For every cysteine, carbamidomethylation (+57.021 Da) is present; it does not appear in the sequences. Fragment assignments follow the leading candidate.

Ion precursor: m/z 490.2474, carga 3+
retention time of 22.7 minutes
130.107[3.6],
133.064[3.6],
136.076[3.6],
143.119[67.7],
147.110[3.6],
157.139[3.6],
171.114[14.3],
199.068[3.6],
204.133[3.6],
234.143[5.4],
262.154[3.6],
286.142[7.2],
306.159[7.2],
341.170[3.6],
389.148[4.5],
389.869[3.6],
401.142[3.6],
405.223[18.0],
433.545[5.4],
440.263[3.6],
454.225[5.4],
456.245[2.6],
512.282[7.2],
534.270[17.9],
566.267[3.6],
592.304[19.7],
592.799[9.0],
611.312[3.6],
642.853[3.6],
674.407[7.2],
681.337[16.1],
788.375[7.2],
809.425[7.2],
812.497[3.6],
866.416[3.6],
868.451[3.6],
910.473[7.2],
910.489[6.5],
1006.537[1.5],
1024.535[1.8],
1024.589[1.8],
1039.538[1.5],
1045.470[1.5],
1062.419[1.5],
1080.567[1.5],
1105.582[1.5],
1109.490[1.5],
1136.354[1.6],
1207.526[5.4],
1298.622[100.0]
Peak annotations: 1298.62 = y10, 143.12 = a2, 592.30 = y9(2+), 405.22 = y3, 534.27 = y4, 681.34 = y5, 171.11 = b2, 286.14 = b3, 306.16 = y2, 512.28 = y8(2+), 809.43 = y6, 910.49 = y7, 433.55 = y10(3+), 389.15 = int IDC, 341.17 = y5(2+), 1006.54 = y8-17
Peptide call: GIDCITKFEVMR
Est. probability: 99%
Precursor mass error: -0.7 ppm
Explained intensity: 71%
Observed mass: 1467.720 Da

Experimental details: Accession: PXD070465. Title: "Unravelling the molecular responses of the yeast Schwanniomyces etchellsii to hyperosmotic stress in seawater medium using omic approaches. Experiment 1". Sample details: organism: Schwanniomyces etchellsii; strain: CECT 11406; material: yeast cells. Digestion: trypsin. The data come from TripleTOF 6600+.